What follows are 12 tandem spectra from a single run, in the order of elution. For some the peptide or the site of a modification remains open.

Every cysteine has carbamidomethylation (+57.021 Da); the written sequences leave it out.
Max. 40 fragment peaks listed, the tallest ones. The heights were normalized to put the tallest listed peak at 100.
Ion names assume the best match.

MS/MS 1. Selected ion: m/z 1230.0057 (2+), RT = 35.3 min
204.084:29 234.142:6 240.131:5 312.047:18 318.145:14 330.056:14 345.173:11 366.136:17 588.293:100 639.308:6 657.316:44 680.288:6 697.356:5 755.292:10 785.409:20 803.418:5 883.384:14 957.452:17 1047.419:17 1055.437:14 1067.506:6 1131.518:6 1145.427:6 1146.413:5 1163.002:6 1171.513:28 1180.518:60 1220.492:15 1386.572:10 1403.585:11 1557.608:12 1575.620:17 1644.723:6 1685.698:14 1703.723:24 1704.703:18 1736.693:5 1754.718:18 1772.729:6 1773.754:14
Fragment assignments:
234.142	y2 +SK
588.293	y5 +PQE
755.292	y6 +S(+79.97)
883.384	y7 +K
1055.437	y9 +GD
1685.698	y15
1403.585	b13
1575.620	b15 +GD
1703.723	b16 +K
345.173	y3-H2O
657.316	y6-H3PO4
785.409	y7-H3PO4
957.452	y9-H3PO4
1644.723	y16-H3PO4
1773.754	y17-H3PO4
240.131	b2-H2O
1386.572	b13-NH3
1557.608	b15-H2O
1772.729	b17-H3PO4
1180.518	prec-H3PO4(2+)
1220.492	prec-H2O(2+)
Candidates, best first: {"EKAEEEGGSEEEVGDKS(+79.97)PQESK picked at isotope +1": 0.90}
Bonds covered: 6 of 21; Protein's organism: Rattus norvegicus

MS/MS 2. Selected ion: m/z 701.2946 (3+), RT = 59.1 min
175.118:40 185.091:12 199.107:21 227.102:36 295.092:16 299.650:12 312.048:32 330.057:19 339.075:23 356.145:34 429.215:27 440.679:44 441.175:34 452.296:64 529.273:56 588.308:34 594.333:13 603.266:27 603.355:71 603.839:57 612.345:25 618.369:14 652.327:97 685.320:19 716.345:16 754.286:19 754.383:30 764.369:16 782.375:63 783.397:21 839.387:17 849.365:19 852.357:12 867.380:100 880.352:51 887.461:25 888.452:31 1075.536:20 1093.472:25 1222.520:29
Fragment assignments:
175.118	y1 +R
529.273	y4 +PQE
880.352	y7 +PSS(+79.97)
440.679	y7(2+)
441.175	b4
754.286	b7 +PSE
867.380	b8 +L
1093.472	b10 +PE
1222.520	b11 +E
299.650	y5-H3PO4(2+)
685.320	y6-H3PO4
782.375	y7-H3PO4
849.365	b8-H2O
839.387	a8
356.145	internal PEE
Candidates, best first: {"TSDHPSELPEEPSS(+79.97)PQER": 0.95}
Bonds covered: 7 of 17; Protein's organism: Rattus norvegicus

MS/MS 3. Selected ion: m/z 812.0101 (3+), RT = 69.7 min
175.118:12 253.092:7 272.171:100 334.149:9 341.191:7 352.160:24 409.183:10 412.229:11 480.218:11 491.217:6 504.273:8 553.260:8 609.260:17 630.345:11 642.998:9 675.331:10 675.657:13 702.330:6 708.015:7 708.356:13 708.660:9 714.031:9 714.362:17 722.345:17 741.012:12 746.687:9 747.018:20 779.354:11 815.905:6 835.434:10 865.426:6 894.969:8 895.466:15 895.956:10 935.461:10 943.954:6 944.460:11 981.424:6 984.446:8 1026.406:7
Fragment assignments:
175.118	y1 +R
272.171	y2 +P
352.160	b3 +VDH
409.183	b4 +G
480.218	b5 +A
609.260	b6 +E
722.345	b7 +I
835.434	b8 +I
341.191	y3-H3PO4
412.229	y4-H3PO4
553.260	y10-H3PO4(2+)
334.149	b3-H2O
779.354	prec-H3PO4(3+)
253.092	internal DH
Candidates, best first: {"VDHGAEIITQS(+79.97)PS(+79.97)RSSVAS(+79.97)PR": 0.30, "VDHGAEIITQS(+79.97)PSRS(+79.97)SVAS(+79.97)PR": 0.30, "VDHGAEIITQS(+79.97)PSRSS(+79.97)VAS(+79.97)PR": 0.25}
The peaks do not settle the modification site.
Protein's organism: Rattus norvegicus

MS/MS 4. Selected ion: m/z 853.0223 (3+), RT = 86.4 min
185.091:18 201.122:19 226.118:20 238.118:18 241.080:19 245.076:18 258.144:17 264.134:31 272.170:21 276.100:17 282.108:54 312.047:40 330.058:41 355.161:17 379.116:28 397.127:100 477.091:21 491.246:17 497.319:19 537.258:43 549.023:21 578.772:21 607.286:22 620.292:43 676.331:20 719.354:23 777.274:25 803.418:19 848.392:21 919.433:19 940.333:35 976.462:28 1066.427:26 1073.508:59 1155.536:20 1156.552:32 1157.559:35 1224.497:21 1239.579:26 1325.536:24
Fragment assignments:
491.246	y4
620.292	y5 +E
719.354	y6 +V
848.392	y7 +E
919.433	y8 +A
976.462	y9 +G
1073.508	y10 +P
537.258	y10(2+)
276.100	b2 +M(+15.99)Q
258.144	y2-NH3
1156.552	y11-H3PO4
578.772	y11-H3PO4(2+)
226.118	internal PGA
355.161	internal PGAE
1157.559	y11-H3PO4 13C
Candidates, best first: {"M(+15.99)QDQQEYYVTT(+79.97)PGAEVEDTQK picked at isotope +1": 0.75, "M(+15.99)QDQQEYYVT(+79.97)TPGAEVEDTQK picked at isotope +1": 0.05}
The peaks do not settle the modification site.

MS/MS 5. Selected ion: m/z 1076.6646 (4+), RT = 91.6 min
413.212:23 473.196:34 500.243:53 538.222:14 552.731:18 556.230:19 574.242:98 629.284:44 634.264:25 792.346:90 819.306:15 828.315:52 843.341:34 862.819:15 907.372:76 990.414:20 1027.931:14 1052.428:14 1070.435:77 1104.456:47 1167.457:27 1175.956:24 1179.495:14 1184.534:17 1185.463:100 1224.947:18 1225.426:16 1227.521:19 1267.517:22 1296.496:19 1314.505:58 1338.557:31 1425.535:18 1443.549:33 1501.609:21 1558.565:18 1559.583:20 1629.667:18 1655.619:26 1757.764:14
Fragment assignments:
413.212	y3 +HEK
500.243	y4 +S
629.284	y5 +E
792.346	y6 +Y
907.372	y7 +D
1070.435	y8 +Y
1185.463	y9 +D
1314.505	y10 +E
1443.549	y11 +E
1558.565	y12 +D
1655.619	y13 +P
828.315	y13(2+)
473.196	b5
1052.428	y8-H2O
1167.457	y9-H2O
1296.496	y10-H2O
1425.535	y11-H2O
819.306	y13-H2O(2+)
862.819	y14-H2O(2+)
556.230	b6-H3PO4
Candidates, best first: {"DN(+0.98)GGKT(+79.97)PGDFNYAY(+79.97)QKPESTTESPDEEDYDYESHEK": 0.25, "DNGGKTPGDFNYAYQKPES(+79.97)TTES(+79.97)PDEEDYDYESHEK picked at isotope +1": 0.20, "DNGGKT(+79.97)PGDFNYAYQKPESTTES(+79.97)PDEEDYDYESHEK picked at isotope +1": 0.15, "DNGGKTPGDFNYAYQKPEST(+79.97)TES(+79.97)PDEEDYDYESHEK picked at isotope +1": 0.10}

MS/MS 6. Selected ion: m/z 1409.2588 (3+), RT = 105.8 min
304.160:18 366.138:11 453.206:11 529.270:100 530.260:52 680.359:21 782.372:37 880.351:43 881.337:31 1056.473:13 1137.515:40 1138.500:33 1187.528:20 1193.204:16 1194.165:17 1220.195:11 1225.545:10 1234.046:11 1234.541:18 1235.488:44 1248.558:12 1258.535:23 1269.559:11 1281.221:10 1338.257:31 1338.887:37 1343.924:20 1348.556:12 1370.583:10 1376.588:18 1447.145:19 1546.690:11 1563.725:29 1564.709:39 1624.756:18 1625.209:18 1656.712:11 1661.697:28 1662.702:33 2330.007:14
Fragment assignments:
304.160	y2 +ER
529.270	y4 +PQ
880.351	y7 +PSS(+79.97)
1235.488	y10 +PEE
1661.697	y14
782.372	y7-H3PO4
1137.515	y10-H3PO4
1563.725	y14-H3PO4
453.206	b5-H3PO4
1662.702	y14 13C
Candidates, best first: {"ASQPS(+79.97)PPAHEAGYSTLAQSYTSDHPSELPEEPSS(+79.97)PQER picked at isotope +1": 0.35, "ASQPSPPAHEAGYSTLAQ(+0.98)S(+79.97)YTSDHPSELPEEPSS(+79.97)PQER": 0.05, "AS(+79.97)QPSPPAHEAGYSTLAQSYTSDHPSELPEEPSS(+79.97)PQER picked at isotope +1": 0.05}

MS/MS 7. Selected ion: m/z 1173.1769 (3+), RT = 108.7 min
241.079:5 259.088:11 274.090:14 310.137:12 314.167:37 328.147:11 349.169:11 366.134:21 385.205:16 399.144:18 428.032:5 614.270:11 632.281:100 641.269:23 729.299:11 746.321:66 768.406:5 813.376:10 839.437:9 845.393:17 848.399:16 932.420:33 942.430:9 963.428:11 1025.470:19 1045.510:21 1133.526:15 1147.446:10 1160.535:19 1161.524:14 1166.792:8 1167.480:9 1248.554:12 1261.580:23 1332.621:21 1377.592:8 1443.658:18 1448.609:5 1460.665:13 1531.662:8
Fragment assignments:
349.169	y3 +DSK
632.281	y6 +PGE
746.321	y7 +N
845.393	y8 +V
932.420	y9 +S
1045.510	y10 +L
1160.535	y11 +D
1261.580	y12 +T
1332.621	y13 +A
1460.665	y14 +Q
314.167	b3 +AEL
385.205	b4 +A
813.376	b8
942.430	b9 +E
1448.609	b13
614.270	y6-H2O
729.299	y7-NH3
1443.658	y14-NH3
1025.470	b10-H3PO4
1531.662	b14-H3PO4
310.137	internal PET-H2O
328.147	internal PET
Candidates, best first: {"AELAPETTET(+79.97)PVET(+79.97)PETVQATDLSVNPGEDSK picked at isotope +2": 0.85, "AELAPETTET(+79.97)PVETPET(+79.97)VQATDLSVNPGEDSK picked at isotope +2": 0.05}
The peaks do not settle the modification site.
Bonds covered: 15 of 31; Protein's organism: Rattus norvegicus

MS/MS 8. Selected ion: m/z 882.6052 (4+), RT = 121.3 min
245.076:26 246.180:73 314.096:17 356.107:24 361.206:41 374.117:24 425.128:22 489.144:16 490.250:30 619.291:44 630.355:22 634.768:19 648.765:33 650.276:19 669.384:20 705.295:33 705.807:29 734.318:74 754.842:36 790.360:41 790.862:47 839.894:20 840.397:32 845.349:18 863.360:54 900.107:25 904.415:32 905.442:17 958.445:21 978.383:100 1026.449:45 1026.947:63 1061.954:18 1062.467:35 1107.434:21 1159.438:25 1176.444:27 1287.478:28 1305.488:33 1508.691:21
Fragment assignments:
246.180	y2 +VK
361.206	y3 +D
490.250	y4 +E
619.291	y5 +E
734.318	y6 +D
863.360	y7 +E
978.383	y8 +D
1107.434	y9 +E
705.807	b13(2+)
790.862	b15(2+) +VA
840.397	b16(2+) +V
1026.947	b19(2+) +EED
1062.467	b20(2+) +A
845.349	y7-H2O
1176.444	y10-H3PO4
1305.488	y11-H3PO4
790.360	b8-H3PO4
245.076	internal ED
356.107	internal EED-H2O
374.117	internal EED
489.144	internal EDED
Candidates, best first: {"CGS(+79.97)GPVHISGQHLVAVEEDAES(+79.97)EDEDEEDVK picked at isotope +1": 0.70, "CGSGPVHIS(+79.97)GQHLVAVEEDAES(+79.97)EDEDEEDVK picked at isotope +1": 0.30}
The peaks do not settle the modification site.

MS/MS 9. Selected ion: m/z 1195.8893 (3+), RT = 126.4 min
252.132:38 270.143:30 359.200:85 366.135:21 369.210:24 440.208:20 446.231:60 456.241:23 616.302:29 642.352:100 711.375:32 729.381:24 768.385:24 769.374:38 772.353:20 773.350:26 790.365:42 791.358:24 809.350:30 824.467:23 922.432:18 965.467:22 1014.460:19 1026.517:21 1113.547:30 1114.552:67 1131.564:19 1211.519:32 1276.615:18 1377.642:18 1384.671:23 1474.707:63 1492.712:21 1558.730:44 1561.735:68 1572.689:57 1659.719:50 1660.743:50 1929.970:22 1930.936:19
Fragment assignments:
359.200	y3 +PSR
446.231	y4 +S
642.352	y6 +PV
809.350	y7 +S(+79.97)
922.432	y8 +I
1211.519	y11 +SSD
1572.689	y14 +PTY
1659.719	y15 +S
1014.460	y19(2+)
790.365	b8
1114.552	b11 +PVQ
1558.730	b15
711.375	y7-H3PO4
824.467	y8-H3PO4
1026.517	y10-H3PO4
1113.547	y11-H3PO4
1276.615	y12-H3PO4
1377.642	y13-H3PO4
1474.707	y14-H3PO4
1561.735	y15-H3PO4
965.467	y19-H3PO4(2+)
772.353	b8-H2O
773.350	b8-NH3
252.132	internal PTA-H2O
270.143	internal PTA
369.210	internal PTAV
440.208	internal PVQD
456.241	internal PTAVS
616.302	internal PGLYNA
Candidates, best first: {"SSPGLYNAPVQDSLQ(+0.98)PTAVSPTYSSDIS(+79.97)PVSPSR": 0.45, "SSPGLYNAPVQDSLQPTAVSPTYSSDIS(+79.97)PVSPSR picked at isotope +1": 0.30, "SSPGLYNAPVQ(+0.98)DSLQPTAVSPTYSSDIS(+79.97)PVSPSR": 0.15}
A deamidated peptide is hard to tell from a heavier isotope of the unmodified one.
Protein's organism: Rattus norvegicus

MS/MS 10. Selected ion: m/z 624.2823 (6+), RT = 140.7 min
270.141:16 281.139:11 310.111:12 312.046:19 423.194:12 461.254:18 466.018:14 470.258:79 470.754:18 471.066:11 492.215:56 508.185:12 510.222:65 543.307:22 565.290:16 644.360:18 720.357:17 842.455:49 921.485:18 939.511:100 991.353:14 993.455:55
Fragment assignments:
543.307	y5
644.360	y6 +T
842.455	y8 +PT
939.511	y9 +P
470.258	y9(2+)
310.111	b3 +GHD
423.194	b4 +L
510.222	b5 +S
720.357	b7 +PL
993.455	b10 +ASD
921.485	y9-H2O
461.254	y9-H2O(2+)
492.215	b5-H2O
270.141	internal TPA
565.290	internal PPTTPA
Candidates, best first: {"GHDLSPLASDILTNTS(+79.97)GSM(+15.99)DEGDDYLPPTTPAVEK picked at isotope +1": 0.25, "GHDLSPLASDILTNTSGS(+79.97)M(+15.99)DEGDDYLPPTTPAVEK picked at isotope +1": 0.25, "GHDLSPLASDILT(+79.97)NTSGSM(+15.99)DEGDDYLPPTTPAVEK picked at isotope +1": 0.15, "GHDLSPLASDILTNT(+79.97)SGSM(+15.99)DEGDDYLPPTTPAVEK picked at isotope +1": 0.15}
The peaks do not settle the modification site.

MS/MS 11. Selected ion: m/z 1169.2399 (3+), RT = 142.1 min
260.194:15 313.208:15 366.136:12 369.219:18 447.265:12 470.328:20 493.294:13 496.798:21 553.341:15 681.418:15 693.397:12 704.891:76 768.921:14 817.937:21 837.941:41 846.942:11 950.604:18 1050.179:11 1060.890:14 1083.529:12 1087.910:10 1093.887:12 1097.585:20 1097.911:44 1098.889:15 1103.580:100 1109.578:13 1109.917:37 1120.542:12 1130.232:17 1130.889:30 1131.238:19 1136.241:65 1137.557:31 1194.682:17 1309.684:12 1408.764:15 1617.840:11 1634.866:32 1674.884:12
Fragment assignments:
260.194	y2 +LK
470.328	y4 +PL
681.418	y6 +PN
950.604	y8 +RI
1194.682	y10 +ED
1309.684	y11 +D
1634.866	y14 +PEV
817.937	y14(2+)
313.208	b2 +RR
447.265	b8(2+)
496.798	b9(2+) +V
553.341	b10(2+) +L
1408.764	b13 +TSD
704.891	b13(2+)
768.921	b14(2+) +Q
1617.840	y14-NH3
493.294	b4-H2O
1136.241	prec-H3PO4(3+)
Candidates, best first: {"RRPTPATLVLTSDQS(+79.97)S(+79.97)PEVDEDRIPNPLLK picked at isotope +1": 0.75, "RRPTPATLVLTS(+79.97)DQSS(+79.97)PEVDEDRIPNPLLK picked at isotope +1": 0.10}
The peaks do not settle the modification site.
Protein's organism: Rattus norvegicus

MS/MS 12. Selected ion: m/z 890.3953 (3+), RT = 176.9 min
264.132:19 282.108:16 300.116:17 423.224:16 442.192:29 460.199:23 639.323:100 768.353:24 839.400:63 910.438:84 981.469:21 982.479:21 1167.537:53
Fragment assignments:
639.323	y5
839.400	y7 +AE
910.438	y8 +A
981.469	y9 +A
1167.537	y11 +DA
460.199	b5
300.116	b3-H2O
442.192	b5-H2O
423.224	internal PPID
982.479	y9 13C
Candidates, best first: {"ESTAAYQTSSS(+79.97)PPIDAAAAEPYGFR picked at isotope +2": 0.50, "ESTAAYQTSS(+79.97)SPPIDAAAAEPYGFR picked at isotope +2": 0.15, "ESTAAYQTS(+79.97)SSPPIDAAAAEPYGFR picked at isotope +2": 0.10, "ESTAAY(+79.97)QTSSSPPIDAAAAEPYGFR picked at isotope +2": 0.05}
The peaks do not settle the modification site.
Protein's organism: Rattus norvegicus

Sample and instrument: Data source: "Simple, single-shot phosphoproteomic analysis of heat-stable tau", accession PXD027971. The study covers Macaca mulatta and Rattus norvegicus. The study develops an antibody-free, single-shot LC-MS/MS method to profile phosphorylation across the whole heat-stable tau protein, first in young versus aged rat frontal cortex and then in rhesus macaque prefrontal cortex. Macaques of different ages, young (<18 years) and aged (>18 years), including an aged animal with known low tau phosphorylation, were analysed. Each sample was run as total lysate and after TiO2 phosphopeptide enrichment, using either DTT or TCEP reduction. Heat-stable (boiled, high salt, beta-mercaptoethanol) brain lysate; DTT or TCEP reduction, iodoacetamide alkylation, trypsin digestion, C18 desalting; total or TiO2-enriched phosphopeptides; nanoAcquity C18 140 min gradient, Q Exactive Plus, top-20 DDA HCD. Enzyme used for proteolysis: trypsin.